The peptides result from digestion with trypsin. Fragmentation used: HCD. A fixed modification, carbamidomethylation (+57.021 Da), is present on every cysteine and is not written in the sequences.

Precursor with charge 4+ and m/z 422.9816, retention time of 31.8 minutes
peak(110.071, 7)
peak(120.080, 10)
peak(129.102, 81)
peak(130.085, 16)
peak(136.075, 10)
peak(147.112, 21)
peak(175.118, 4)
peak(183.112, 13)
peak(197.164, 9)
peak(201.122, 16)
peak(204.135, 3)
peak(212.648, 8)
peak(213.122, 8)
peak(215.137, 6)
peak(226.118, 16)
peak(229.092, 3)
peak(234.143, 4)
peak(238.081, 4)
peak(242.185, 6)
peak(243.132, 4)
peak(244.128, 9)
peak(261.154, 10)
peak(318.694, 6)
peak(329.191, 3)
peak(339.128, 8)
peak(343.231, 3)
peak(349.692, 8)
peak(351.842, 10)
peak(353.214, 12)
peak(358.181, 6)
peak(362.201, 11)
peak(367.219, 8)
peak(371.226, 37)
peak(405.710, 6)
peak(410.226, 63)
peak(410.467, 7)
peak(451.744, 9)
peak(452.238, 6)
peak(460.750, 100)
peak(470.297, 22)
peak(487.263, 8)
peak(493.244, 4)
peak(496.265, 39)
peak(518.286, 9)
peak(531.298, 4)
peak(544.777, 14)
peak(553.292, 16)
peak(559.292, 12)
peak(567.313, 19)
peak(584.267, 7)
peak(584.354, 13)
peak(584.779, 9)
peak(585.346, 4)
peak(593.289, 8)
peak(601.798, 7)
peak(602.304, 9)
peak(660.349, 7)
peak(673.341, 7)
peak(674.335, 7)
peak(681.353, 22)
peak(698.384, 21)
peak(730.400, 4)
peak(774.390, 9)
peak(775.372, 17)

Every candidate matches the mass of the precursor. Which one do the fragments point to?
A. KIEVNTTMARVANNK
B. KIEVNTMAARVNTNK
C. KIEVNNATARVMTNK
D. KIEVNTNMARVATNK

C.

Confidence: 0.99
Interpreted peaks:
147.112 → y1 +K
261.154 → y2 +N
362.201 → y3 +T
493.244 → y4 +M
410.226 → y7++ +ARV
460.750 → y8++ +T
496.265 → y9++ +A
553.292 → y10++ +N
242.185 → b2 +KI
371.226 → b3 +E
470.297 → b4 +V
698.384 → b6 +NN
349.692 → b6++
129.102 → y1-H2O
130.085 → y1-NH3
244.128 → y2-NH3
730.400 → y6-H2O
451.744 → y8-H2O++
452.238 → y8-NH3++
487.263 → y9-H2O++
544.777 → y10-NH3++
601.798 → y11-NH3++
353.214 → b3-H2O
567.313 → b5-NH3
681.353 → b6-NH3
343.231 → a3
215.137 → internal-IE-CO
229.092 → internal-NN
243.132 → internal-IE
329.191 → internal-TAR
602.304 → y11-NH3++ 13C